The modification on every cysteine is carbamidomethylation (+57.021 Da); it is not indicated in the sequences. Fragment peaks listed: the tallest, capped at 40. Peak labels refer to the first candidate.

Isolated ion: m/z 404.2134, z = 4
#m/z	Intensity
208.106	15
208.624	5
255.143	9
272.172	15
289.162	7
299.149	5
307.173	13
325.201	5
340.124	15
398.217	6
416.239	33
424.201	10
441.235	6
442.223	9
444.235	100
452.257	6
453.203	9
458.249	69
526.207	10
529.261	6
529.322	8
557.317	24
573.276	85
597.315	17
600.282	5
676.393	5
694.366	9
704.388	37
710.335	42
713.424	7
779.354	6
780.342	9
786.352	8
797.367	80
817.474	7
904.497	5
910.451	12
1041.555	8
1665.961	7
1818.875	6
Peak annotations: none made
Possible sequences: unidentified
Neutral mass: 1612.824 Da

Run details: Organism(s): Mus musculus. Experimental condition: treatment: proximity-dependent biotinylation of Lima1 interactors; extract: anti-biotin antibody enrichment of biotinylated peptides. Enzyme: trypsin. Measured on timsTOF Pro. Processing: isotope clusters collapsed and converted to charge 1; other peaks left as measured.